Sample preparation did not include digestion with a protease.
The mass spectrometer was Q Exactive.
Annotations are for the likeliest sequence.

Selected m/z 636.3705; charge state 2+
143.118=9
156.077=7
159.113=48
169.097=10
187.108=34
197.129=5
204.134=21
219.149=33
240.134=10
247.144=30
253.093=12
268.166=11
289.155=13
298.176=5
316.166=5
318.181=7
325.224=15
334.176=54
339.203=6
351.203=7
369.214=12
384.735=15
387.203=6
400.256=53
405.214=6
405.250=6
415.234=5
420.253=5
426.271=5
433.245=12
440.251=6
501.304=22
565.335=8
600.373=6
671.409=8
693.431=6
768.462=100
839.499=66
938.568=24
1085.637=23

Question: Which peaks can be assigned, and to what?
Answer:
* 768.462 = y8
* 839.499 = y9
* 334.176 = b3
* 400.256 = y4
* 159.113 = a2
* 187.108 = b2
* 219.149 = VF-CO internal
* 247.144 = VF internal
* 938.568 = y10
* 1085.637 = y11
* 501.304 = y5
* 204.134 = y2
* 325.224 = PVK internal
* 384.735 = y8++
* 433.245 = b4
* 369.214 = PAVT internal
* 268.166 = VAP internal
* 240.134 = APA internal
* 169.097 = b2-H2O
* 671.409 = y7
* 565.335 = PAVTPV internal
* 318.181 = FVA internal
* 600.373 = y6
* 339.203 = VAPA internal
* 405.250 = a4
* 316.166 = b3-H2O
* 420.253 = y9++
* 415.234 = b4-H2O
* 197.129 = PV internal
* 426.271 = TPVK internal
* 298.176 = VTP internal

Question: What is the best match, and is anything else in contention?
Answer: SVFVAPAVTPVKG (99%)

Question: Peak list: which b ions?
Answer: b2, b3 and b4.

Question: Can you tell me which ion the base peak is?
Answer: m/z 768.462 = y8; the last 8 residues (PAVTPVKG), charge 1+.

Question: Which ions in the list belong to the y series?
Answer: y2, y4, y5, y6, y7, y8, y9, y10 and y11.